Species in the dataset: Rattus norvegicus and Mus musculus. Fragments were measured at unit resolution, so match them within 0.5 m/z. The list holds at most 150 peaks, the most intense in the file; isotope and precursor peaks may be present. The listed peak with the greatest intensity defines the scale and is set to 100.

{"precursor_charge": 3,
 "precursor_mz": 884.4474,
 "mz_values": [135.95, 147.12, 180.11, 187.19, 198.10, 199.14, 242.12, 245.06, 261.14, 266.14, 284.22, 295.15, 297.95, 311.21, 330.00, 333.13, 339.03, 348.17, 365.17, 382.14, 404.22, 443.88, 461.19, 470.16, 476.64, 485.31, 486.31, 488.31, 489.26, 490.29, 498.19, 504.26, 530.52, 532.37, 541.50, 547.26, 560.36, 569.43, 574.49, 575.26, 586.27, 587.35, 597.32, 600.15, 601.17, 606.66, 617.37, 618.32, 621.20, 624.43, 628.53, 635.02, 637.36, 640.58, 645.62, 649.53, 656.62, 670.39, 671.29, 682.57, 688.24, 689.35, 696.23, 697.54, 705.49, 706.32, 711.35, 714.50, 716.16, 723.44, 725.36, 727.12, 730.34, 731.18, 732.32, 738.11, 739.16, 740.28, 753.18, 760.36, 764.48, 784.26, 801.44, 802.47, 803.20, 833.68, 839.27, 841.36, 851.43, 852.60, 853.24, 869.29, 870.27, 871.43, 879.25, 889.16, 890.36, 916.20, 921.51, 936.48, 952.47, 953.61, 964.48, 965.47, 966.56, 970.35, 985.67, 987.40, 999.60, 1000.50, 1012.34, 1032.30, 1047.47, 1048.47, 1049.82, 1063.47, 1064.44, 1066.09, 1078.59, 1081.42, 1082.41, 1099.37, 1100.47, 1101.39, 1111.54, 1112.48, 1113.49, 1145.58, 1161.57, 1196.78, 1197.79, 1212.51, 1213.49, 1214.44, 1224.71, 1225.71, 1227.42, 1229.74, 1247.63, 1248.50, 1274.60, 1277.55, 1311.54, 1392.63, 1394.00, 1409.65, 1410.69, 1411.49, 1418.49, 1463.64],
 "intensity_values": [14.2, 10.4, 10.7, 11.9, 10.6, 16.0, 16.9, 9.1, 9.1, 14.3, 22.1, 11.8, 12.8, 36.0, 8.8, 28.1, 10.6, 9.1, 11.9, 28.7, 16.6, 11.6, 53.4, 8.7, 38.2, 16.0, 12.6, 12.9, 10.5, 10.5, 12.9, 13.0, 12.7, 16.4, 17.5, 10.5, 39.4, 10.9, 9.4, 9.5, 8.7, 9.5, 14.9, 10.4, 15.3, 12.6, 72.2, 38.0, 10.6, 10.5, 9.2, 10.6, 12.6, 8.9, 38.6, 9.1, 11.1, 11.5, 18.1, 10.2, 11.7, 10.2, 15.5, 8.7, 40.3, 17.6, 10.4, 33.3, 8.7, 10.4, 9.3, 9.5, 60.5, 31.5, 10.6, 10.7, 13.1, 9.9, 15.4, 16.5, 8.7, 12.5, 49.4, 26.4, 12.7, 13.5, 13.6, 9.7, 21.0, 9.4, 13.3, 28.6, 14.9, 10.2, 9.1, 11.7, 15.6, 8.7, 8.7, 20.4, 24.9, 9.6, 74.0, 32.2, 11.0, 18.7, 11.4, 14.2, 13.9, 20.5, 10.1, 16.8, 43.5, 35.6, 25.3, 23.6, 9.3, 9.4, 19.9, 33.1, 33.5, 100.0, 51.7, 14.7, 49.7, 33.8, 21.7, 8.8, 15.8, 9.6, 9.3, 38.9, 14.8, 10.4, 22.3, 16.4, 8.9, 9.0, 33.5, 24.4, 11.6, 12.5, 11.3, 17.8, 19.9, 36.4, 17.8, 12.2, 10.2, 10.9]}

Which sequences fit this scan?
LPSFSSSYTELQSIM(ox)YALGVGASVK (0.99)

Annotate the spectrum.
* 147.12 = y1
* 333.13 = y3
* 404.22 = y4
* 461.19 = y5
* 560.36 = y6
* 617.37 = y7
* 730.34 = y8
* 801.44 = y9
* 964.48 = y10
* 1111.54 = y11
* 1311.54 = y13
* 869.29 = b8
* 970.35 = b9
* 1099.37 = b10
* 1212.51 = b11
* 714.50 = b13^2+
* 688.24 = b7-H2O
* 1081.42 = b10-H2O
* 705.49 = b13-H2O^2+
* 841.36 = y16^2+ or a8
* 135.95 = immonium Y
* 618.32 = y7 isotope
* 731.18 = y8 isotope
* 802.47 = y9 isotope
* 870.27 = b8 isotope
* 965.47 = y10 isotope
* 1100.47 = b10 isotope
* 1112.48 = y11 isotope
* 1213.49 = b11 isotope

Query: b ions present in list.
b8, b9, b10, b11 and b13.